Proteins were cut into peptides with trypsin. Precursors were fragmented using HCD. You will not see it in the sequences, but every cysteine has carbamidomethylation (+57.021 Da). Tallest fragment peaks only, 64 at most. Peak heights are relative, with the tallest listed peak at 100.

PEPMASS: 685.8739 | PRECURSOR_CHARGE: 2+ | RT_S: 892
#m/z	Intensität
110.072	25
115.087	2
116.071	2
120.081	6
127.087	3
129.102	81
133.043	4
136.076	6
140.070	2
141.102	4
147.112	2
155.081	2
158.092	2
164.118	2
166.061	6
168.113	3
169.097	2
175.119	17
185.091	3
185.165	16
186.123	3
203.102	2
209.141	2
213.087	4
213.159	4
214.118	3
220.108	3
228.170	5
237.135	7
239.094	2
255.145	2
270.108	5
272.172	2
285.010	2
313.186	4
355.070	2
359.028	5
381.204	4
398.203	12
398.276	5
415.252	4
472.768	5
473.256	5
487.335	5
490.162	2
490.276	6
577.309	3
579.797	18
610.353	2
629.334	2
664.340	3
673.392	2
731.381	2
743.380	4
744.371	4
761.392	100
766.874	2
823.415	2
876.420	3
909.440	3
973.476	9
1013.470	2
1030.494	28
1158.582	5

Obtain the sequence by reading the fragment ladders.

Precursor m/z 685.8739, charge 2+, neutral mass 1369.733 Da.

The y-ion series, read from the C-terminus, with a start of 19.018 (water plus a proton):
y1 175.119: +156.101 = R
y(n) 490.276: +315.157 = an unresolved gap
y(n) 577.309: +87.033 = S
y(n) 664.340: +87.031 = S
y(n) 761.392: +97.052 = P
y(n) 876.420: +115.028 = D
y(n) 973.476: +97.056 = P
y(n) 1030.494: +57.018 = G
y(n) 1158.582: +128.088 = K
From the final y ion to the full peptide (MH+): 212.16 = a gap that fits L/I + V (order open)

In the b series, reading runs from the N-terminus and begins at a proton (1.007):
b2 213.159: +212.152 = a gap that fits L/I + V (order open)
b4 398.276: +185.117 = a gap that fits G + K (order open)
b6 610.353: +212.077 = a gap that fits D + P (order open)

That gives [212.152]KGPDPSS[315.157]R; these steps do not settle the rest.

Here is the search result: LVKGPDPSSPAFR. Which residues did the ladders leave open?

212.152 = LV (calculated 212.152)
315.157 = PAF (calculated 315.158)
Calculated mass 1369.735 Da; observed 1369.733 Da.

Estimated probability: 99%
Peak identities: 175.119: y1, 490.276: y4, 577.309: y5, 664.340: y6, 761.392: y7, 381.204: y7^2, 876.420: y8, 973.476: y9, 1030.494: y10, 1158.582: y11, 579.797: y11^2, 629.334: y12^2, 213.159: b2, 398.276: b4, 610.353: b6, 158.092: y1-17, 473.256: y4-17, 743.380: y7-18, 744.371: y7-17, 1013.470: y10-17, 185.165: a2, 127.087: int. GP-28, 141.102: int. PA-28, 155.081: int. GP, 169.097: int. PA, 185.091: int. PS, 186.123: int. KG, 213.087: int. PD, 228.170: int. VK, 270.108: int. GPD, 398.203: int. KGPD, 120.081: imm F